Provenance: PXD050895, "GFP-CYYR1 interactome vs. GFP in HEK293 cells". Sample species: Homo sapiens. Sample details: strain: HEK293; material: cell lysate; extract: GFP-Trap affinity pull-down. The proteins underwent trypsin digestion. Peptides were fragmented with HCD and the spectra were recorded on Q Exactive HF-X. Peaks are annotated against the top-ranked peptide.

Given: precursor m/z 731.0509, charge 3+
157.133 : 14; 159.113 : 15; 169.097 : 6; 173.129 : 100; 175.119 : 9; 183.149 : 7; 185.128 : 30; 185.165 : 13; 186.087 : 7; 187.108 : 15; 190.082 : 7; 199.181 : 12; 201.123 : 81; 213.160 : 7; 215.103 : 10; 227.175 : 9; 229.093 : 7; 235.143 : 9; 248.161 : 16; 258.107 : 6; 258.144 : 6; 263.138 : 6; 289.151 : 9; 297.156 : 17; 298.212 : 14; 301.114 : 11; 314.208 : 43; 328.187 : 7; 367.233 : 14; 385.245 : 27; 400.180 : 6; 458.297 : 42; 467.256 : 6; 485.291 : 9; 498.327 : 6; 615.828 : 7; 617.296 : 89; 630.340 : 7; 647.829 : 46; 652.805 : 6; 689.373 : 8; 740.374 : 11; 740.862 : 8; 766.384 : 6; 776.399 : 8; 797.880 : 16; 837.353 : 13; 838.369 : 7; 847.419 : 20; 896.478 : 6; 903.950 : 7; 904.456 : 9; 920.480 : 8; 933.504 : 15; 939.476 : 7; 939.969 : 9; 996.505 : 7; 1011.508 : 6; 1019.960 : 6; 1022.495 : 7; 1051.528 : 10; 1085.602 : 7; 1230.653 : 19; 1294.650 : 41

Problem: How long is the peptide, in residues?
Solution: The peptide is 19 residues long.

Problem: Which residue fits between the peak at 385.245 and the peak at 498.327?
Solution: Delta = 113.082; match: leucine or isoleucine (L/I) (residue mass 113.084).

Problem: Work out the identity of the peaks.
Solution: y_2 at 248.161, y_4 at 458.297, y_8 at 1011.508, y_10 at 1294.650, y_10^2 at 647.829, y_12^2 at 740.374, y_13^2 at 797.880, y_14^2 at 847.419, y_15^2 at 903.950, y_16^2 at 939.476, b_2 at 201.123, b_3 at 314.208, b_4 at 385.245, b_5 at 498.327, y_10-CH4SO at 1230.653, y_10-CH4SO^2 at 615.828, b_4-H2O at 367.233, a_2 at 173.129, internal LA-CO at 157.133, internal LA at 185.128, internal LV-CO at 185.165, internal GQ at 186.087, internal VD-CO at 187.108, internal IL-CO at 199.181, internal LV at 213.160, internal VD at 215.103, internal IL at 227.175, internal ILA at 298.212, internal DGQ at 301.114, internal LVD at 328.187, internal VDGQ at 400.180, y_15^2 M+1 at 904.456

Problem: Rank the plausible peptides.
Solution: SILALVDGQPWDM[Oxidation]YKPLTK
Estimated confidence: 0.99
Next best: nothing close

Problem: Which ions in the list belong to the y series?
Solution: y2, y4, y8, y10, y12, y13, y14, y15 and y16.

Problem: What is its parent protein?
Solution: Large ribosomal subunit protein mL39 (MRPL39, Q9NYK5), residues 103 to 121.

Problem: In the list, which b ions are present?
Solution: b2, b3, b4 and b5.